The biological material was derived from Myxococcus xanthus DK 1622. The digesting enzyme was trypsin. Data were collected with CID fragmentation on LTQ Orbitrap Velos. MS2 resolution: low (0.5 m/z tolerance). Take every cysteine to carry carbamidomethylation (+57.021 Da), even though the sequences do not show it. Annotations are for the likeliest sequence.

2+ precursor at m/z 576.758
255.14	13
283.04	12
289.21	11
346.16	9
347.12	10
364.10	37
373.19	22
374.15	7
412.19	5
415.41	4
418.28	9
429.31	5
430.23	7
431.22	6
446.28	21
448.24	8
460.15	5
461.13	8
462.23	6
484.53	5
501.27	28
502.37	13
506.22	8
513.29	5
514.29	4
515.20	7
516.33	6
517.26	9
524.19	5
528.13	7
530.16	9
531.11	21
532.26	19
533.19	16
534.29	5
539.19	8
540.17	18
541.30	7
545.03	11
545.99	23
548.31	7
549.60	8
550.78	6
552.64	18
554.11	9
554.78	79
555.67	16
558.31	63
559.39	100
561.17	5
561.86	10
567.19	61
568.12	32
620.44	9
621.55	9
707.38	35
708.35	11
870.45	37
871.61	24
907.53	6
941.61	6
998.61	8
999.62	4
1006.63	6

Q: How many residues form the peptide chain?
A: It contains 11 residues.

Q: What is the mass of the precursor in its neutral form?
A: A neutral mass of 1151.501 Da follows from (m/z − 1.00728) × 2.

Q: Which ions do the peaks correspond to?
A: 346.16 (y3); 506.22 (y4); 620.44 (y5); 707.38 (y6); 870.45 (y7); 941.61 (y8); 998.61 (y9); 548.31 (y10++); 446.28 (b5); 515.20 (b6-H2O); 255.14 (a4); 418.28 (a5); 708.35 (y6 iso1); 871.61 (y7 iso1); 999.62 (y9 iso1)

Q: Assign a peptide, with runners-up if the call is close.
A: GPGAYSNCAQK (prob. 0.99)